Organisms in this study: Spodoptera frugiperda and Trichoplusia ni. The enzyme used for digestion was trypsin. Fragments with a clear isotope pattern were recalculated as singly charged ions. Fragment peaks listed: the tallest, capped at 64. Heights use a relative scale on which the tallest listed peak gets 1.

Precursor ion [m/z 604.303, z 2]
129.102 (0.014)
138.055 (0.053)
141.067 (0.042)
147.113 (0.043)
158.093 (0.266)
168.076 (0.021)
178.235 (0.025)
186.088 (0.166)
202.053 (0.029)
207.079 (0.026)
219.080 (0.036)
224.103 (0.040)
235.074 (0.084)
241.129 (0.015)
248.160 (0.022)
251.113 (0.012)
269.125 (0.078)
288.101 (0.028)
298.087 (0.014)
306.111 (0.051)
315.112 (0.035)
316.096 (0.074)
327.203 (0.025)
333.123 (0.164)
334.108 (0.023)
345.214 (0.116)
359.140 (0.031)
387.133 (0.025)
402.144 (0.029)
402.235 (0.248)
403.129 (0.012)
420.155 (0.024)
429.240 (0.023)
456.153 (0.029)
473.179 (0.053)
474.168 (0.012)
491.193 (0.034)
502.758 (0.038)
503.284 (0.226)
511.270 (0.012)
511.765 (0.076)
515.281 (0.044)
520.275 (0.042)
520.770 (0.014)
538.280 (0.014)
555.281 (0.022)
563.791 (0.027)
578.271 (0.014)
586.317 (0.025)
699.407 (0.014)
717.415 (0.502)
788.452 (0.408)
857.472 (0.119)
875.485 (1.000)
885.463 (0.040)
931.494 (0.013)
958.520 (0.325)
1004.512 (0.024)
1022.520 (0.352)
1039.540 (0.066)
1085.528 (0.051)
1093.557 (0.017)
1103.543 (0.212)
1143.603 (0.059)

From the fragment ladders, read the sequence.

Taking the precursor at m/z 604.303 with its charge of 2+, we get a neutral mass of 1206.591 Da.

y series (read from the C-terminus; start 19.018, water plus a proton):
y1 147.113: +128.095 = K
y2 248.160: +101.047 = T
y3 345.214: +97.054 = P
y4 402.235: +57.021 = G
y5 503.284: +101.049 = T
y7 717.415: +214.131 = a gap that could be L/I + T
y8 788.452: +71.037 = A
y9 875.485: +87.033 = S
y10 1022.520: +147.035 = M(+15.99)
y11 1093.557: +71.037 = A
Gap between the last y ion and the whole peptide (MH+): 114.04 = N

b ions in order from the N-terminus, measured from a proton (1.007):
b2 186.088: +185.081 = a gap that could be A + N, or G + Q
b3 333.123: +147.035 = M(+15.99)
b4 420.155: +87.032 = S
b5 491.193: +71.038 = A

Reading, N- to C-terminus: NAM(ox)SA<214.131>TGPTK (unresolved stretches are given as masses).

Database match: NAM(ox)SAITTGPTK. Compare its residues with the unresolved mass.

- IT: calculated 214.132, observed 214.131
Its calculated mass is 1206.591 Da, and the precursor gives 1206.591.

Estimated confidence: 99%
Ions assigned: 875.485 -> y9; 717.415 -> y7; 788.452 -> y8; 1022.520 -> y10; 958.520 -> y10-CH4SO; 158.093 -> a2; 402.235 -> y4; 503.284 -> y5; 186.088 -> b2; 333.123 -> b3; 857.472 -> y9-H2O; 345.214 -> y3; 235.074 -> int(M(ox)S); 269.125 -> b3-CH4SO; 511.765 -> y10 2+; 316.096 -> b3-NH3; 473.179 -> b5-H2O; 306.111 -> int(AM(ox)S); 147.113 -> y1; 502.758 -> y10-H2O 2+; 219.080 -> int(AM(ox)); 315.112 -> b3-H2O; 491.193 -> b5; 402.144 -> b4-H2O; 288.101 -> int(AM(ox)S-H2O); 207.079 -> int(M(ox)S-CO); 586.317 -> y6-H2O; 327.203 -> y3-H2O; 420.155 -> b4; 1004.512 -> y10-H2O; 429.240 -> y9-H2O 2+; 248.160 -> y2; 168.076 -> b2-H2O; 1093.557 -> y11; 699.407 -> y7-H2O; 129.102 -> y1-H2O; 538.280 -> y11-H2O 2+; 403.129 -> b4-NH3; 474.168 -> b5-NH3